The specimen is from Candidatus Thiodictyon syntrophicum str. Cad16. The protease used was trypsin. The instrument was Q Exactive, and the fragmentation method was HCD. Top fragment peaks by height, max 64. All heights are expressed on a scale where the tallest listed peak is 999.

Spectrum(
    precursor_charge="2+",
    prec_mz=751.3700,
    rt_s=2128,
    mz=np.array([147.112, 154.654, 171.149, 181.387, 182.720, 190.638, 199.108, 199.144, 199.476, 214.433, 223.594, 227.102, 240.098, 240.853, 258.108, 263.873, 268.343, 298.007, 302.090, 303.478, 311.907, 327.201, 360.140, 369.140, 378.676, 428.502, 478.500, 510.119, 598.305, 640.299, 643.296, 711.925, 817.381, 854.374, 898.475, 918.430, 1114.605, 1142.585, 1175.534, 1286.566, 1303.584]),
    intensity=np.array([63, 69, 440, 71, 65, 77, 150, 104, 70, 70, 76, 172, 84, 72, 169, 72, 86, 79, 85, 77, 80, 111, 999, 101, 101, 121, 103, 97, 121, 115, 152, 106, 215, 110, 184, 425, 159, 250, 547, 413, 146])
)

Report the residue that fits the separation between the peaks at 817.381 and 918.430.
Subtraction gives 101.049, which matches the residue mass of threonine (T) (101.048).

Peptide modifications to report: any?
The answer is no.

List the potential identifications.
#1 VVQEQTGRPFPED | 0.99

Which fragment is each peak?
{"171.149": "a2+", "199.108": "int PE-CO", "199.144": "b2+", "227.102": "int PE", "240.098": "int QE-H2O", "258.108": "int QE", "327.201": "b3+", "360.140": "y3+", "643.296": "y11-H2O++", "817.381": "y7+", "898.475": "b8+", "918.430": "y8+", "1114.605": "a10+", "1142.585": "b10+", "1175.534": "y10+", "1286.566": "y11-NH3+", "1303.584": "y11+"}